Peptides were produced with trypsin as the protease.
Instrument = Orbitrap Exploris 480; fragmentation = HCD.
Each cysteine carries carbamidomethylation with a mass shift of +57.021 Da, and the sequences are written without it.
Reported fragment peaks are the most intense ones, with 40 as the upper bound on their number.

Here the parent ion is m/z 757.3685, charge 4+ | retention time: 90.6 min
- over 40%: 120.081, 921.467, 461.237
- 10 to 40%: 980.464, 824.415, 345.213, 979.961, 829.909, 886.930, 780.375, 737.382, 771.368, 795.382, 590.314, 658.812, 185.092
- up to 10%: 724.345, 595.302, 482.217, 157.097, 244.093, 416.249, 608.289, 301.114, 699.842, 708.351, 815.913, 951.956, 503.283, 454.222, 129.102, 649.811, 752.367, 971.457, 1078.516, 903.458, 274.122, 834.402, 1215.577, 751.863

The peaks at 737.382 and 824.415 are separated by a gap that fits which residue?
The peaks are 87.033 apart, matching serine (S) with residue mass 87.032.

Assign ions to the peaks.
* 345.213 = y3 +PTK
* 416.249 = y4 +A
* 503.283 = y5 +S
* 590.314 = y6 +S
* 737.382 = y7 +F
* 824.415 = y8 +S
* 921.467 = y9 +P
* 461.237 = y9^2
* 274.122 = b3 +MAA
* 482.217 = b5 +AH
* 595.302 = b6 +L
* 724.345 = b7 +E
* 795.382 = b8 +A
* 1078.516 = b10 +PW
* 1215.577 = b11 +H
* 608.289 = b11^2
* 658.812 = b12^2 +T
* 708.351 = b13^2 +V
* 751.863 = b14^2 +S
* 780.375 = b15^2 +G
* 829.909 = b16^2 +V
* 886.930 = b17^2 +N
* 979.961 = b19^2 +EG
* 129.102 = y1-H2O
* 903.458 = y9-H2O
* 649.811 = b12-H2O^2
* 771.368 = b15-H2O^2
* 971.457 = b19-NH3^2
* 454.222 = a5
* 157.097 = int GV
* 185.092 = int PS
* 244.093 = int NE
* 301.114 = int NEG
* 120.081 = imm F
* 752.367 = b14^2+i
* 980.464 = b19^2+i

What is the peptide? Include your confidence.
MAAAHLEAPWHTVSGVNEGFPSFSSAPTK, probability 99%

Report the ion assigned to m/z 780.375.
Assignment for m/z 780.375: b15^2, i.e. the first 15 residues (MAAAHLEAPWHTVSG), charge 2+.